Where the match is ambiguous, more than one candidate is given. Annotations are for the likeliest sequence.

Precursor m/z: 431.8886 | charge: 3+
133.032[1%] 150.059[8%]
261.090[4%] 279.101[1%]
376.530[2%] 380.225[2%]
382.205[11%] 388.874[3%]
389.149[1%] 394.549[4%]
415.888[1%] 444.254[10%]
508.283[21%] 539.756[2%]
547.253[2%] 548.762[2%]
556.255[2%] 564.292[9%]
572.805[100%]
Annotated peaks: y1 +M 150.059, y2 +E 279.101, b5^2+ 380.225, b6^2+ +Q 444.254, b7^2+ +Q 508.283, b8^2+ +E 572.805, y2-H2O 261.090, y3-H2O 389.149, b8-NH3^2+ 564.292
Shortlist:
1. RRWFIQQEM (confidence 99%)
Modifications: none; Molecular formula: C58H88N18O14S; Monoisotopic mass: 1292.6448 Da; Mass error: -0.6 ppm; Explained intensity: 84%; Bonds covered: 4 of 8; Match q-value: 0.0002; Protein: DNA primase large subunit (PRIM2, P49643); Position in protein: 117-125; Residues the ladder does not order: R1-I5

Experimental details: Source organism: Homo sapiens. The peptides were measured without protease digestion. MS/MS fragmentation: CID.